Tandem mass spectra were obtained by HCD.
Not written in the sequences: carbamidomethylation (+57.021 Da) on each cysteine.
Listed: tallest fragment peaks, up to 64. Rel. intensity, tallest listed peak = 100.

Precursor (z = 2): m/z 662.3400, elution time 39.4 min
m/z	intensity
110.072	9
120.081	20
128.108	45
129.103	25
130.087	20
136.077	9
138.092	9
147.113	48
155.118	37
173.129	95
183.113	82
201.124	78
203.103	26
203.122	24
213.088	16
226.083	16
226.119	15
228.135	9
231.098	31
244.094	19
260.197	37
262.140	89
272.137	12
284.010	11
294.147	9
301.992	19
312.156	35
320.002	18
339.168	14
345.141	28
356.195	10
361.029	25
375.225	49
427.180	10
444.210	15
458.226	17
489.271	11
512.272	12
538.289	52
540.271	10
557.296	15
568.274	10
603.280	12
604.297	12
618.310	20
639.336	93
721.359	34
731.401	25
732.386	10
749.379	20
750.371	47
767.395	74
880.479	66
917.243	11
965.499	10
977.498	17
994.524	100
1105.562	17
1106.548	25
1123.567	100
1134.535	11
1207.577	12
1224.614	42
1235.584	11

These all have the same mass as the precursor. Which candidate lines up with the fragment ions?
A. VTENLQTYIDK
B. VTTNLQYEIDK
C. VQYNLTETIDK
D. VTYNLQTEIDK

VTENLQTYIDK, candidate A. Ion types: b and y; matched: 13 for A, 6 for B, 5 for C and 6 for D.

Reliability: fairly high
Fragment assignments:
  129.103 y1-H2O
  130.087 y1-NH3
  136.077 imm(Y)
  147.113 y1
  173.129 a2
  183.113 b2-H2O
  201.124 b2
  203.103 internal TE-CO
  213.088 internal TE-H2O
  226.083 internal EN-H2O
  228.135 internal NL
  231.098 internal TE
  244.094 internal EN
  262.140 y2
  312.156 b3-H2O
  345.141 internal TEN
  356.195 internal NLQ
  375.225 y3
  427.180 b4-NH3
  444.210 b4
  458.226 internal TENL
  538.289 y4
  540.271 b5-NH3
  557.296 b5
  604.297 y10-NH3++
  639.336 y5
  749.379 y6-H2O
  750.371 y6-NH3
  767.395 y6
  880.479 y7
  977.498 y8-NH3
  994.524 y8
  1105.562 y9-H2O
  1106.548 y9-NH3
  1123.567 y9
  1207.577 y10-NH3
  1224.614 y10